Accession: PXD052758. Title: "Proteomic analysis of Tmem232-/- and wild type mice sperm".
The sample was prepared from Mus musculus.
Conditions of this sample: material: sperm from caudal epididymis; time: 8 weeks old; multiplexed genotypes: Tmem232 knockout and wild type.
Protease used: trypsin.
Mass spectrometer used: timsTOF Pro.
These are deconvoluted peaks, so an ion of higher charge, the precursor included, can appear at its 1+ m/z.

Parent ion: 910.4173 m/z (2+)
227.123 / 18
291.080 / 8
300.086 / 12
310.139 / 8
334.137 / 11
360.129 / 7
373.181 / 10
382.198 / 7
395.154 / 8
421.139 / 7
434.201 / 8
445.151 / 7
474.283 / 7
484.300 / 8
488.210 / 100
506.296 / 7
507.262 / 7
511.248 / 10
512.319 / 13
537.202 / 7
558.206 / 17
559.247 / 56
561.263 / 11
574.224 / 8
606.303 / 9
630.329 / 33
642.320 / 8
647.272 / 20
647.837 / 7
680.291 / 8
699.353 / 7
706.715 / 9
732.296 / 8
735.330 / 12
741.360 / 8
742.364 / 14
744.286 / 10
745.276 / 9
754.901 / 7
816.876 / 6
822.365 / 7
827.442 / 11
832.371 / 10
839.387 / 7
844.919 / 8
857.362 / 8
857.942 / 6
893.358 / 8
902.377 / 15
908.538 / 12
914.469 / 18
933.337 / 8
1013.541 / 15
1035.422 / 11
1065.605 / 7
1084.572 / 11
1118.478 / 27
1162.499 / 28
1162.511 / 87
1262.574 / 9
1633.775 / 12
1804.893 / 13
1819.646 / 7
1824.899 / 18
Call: (+26)-AGAFDAVPC(cam)YHWSAGGK
Reliability: 35%
Close rivals: none
Precursor neutral mass: 1818.820 Da
Ions assigned: 488.210 b5, 1162.511 y10, 559.247 b6, 558.206 int. PC(cam)YH, 742.364 y7, 334.137 int. AFD, 744.286 int. PC(cam)YHW, 373.181 b4